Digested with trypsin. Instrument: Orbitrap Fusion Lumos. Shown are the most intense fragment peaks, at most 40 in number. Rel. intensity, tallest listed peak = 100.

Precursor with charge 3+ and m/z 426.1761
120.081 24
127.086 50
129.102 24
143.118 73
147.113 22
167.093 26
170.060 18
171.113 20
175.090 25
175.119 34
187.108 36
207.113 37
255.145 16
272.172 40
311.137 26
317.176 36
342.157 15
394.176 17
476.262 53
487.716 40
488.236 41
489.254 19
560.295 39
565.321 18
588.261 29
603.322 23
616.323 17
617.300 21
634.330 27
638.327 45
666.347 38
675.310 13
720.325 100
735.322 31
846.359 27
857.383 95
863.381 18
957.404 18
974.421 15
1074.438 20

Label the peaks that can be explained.
mz,ion
175.119,y1 +R
489.254,y3 +QW
560.295,y4 +A
720.325,y5 +C[Carbamidomethyl]
857.383,y6 +H
1074.438,y8 +GC[Carbamidomethyl]
175.090,a2

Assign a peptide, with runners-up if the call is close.
AMGC[Carbamidomethyl]HC[Carbamidomethyl]AQWR
Confidence: confident
Runners-up: nothing close

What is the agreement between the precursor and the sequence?
m/z calculated: 426.1759. Resulting error: +0.4 ppm.

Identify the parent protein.
Uncharacterized protein (g.13429, A0A1B6G5U6, Cuerna arida), residues 128 to 137.

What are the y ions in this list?
y1, y3, y4, y5, y6 and y8.

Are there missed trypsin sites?
No missed sites.